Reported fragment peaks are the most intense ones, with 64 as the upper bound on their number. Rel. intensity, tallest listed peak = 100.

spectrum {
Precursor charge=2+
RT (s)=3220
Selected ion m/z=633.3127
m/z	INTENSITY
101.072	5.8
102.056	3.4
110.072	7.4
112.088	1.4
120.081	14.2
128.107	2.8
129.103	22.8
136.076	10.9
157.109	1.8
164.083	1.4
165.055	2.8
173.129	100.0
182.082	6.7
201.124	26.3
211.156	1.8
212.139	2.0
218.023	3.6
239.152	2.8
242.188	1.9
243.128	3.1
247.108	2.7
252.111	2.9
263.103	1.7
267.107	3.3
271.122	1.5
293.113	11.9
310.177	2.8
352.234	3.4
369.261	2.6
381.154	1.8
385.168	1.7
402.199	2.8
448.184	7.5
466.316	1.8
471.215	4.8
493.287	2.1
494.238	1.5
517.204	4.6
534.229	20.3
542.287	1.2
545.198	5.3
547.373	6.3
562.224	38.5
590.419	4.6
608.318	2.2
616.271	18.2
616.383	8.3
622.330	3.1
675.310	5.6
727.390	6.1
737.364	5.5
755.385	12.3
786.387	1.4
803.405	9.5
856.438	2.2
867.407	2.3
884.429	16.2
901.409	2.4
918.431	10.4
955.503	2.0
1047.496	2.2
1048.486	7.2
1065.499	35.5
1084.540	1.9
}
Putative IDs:
1. TVFDKLNHEY | 99%
Molecular formula: C58H84N14O18
Error: +1.6 ppm
Intensity explained: 64%
Taxon: Homo sapiens
Peak assignments: 102.056 (Imm-E) | 110.072 (Imm-H) | 120.081 (Imm-F) | 136.076 (Imm-Y) | 173.129 (a2) | 182.082 (y1) | 201.124 (b2) | 242.188 (internal KL) | 252.111 (internal NH) | 263.103 (internal FD) | 267.107 (internal HE) | 293.113 (y2-H2O) | 381.154 (internal NHE) | 402.199 (y6^2) | 448.184 (y3) | 493.287 (internal KLNH) | 494.238 (internal LNHE) | 545.198 (y4-NH3) | 562.224 (y4) | 675.310 (y5) | 786.387 (y6-NH3) | 803.405 (y6) | 901.409 (y7-NH3) | 918.431 (y7) | 955.503 (b8) | 1047.496 (y8-H2O) | 1048.486 (y8-NH3) | 1065.499 (y8) | 1084.540 (b9)

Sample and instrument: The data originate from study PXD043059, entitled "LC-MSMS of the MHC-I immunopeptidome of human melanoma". The sample is from Homo sapiens. The sample: extract: MHC class I immunoprecipitated peptides. Keep in mind that nobody digested this sample with a protease before measuring it. For these measurements the instrument was orbitrap.